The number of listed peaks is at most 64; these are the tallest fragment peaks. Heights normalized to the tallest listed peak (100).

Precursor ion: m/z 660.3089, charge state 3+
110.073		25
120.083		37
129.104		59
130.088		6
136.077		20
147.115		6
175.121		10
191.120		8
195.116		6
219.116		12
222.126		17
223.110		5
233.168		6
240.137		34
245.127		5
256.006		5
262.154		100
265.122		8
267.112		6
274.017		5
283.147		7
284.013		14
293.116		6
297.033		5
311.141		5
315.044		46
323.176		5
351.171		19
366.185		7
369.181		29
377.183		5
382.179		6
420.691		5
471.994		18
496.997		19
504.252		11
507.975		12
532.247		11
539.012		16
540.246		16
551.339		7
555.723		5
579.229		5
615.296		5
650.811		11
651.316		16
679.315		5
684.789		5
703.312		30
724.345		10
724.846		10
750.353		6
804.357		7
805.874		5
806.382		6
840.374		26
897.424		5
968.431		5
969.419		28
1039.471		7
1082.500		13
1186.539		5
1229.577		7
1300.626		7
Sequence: [Gln->pyro-Glu]-QKEYFAFIEHYYDSR [99%]
Mods: cyclisation to pyroglutamate on the N-terminus; Elemental formula: C94H123N21O27; Theoretical neutral mass: 1977.8897 Da; Precursor mass error: +7.6 ppm; Matched intensity: 68%; Bonds covered: 13 of 14; Protein: TBC1 domain family member 22A (TBC1D22A, Q8WUA7); Species: Homo sapiens; Neutral mass: 1977.905 Da
Assigned peaks: imm H (110.073), imm F (120.083), imm Y (136.077), y1 (175.121), int. FA-CO (191.120), int. FA (219.116), b2-H2O (222.126), b2-NH3 (223.110), b2 (240.137), y2-NH3 (245.127), y2 (262.154), int. EY-CO (265.122), int. EH (267.112), int. YF-CO (283.147), int. EY (293.116), int. YF (311.141), b3-H2O (351.171), int. FAF (366.185), b3 (369.181), y3 (377.183), int. YFA (382.179), y6++ (420.691), a4 (504.252), b4 (532.247), y4 (540.246), int. HYYD (579.229), y9++ (615.296), y10++ (650.811), y10++ isotope (651.316), b5 (679.315), y5 (703.312), y11++ (724.345), y11++ isotope (724.846), b6 (750.353), y12++ (805.874), y12++ isotope (806.382), y6 (840.374), b7 (897.424), y7 (969.419), y8 (1082.500), y9 (1229.577)

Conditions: Sample from Homo sapiens. Proteins were proteolysed with trypsin. The method of fragmentation was HCD.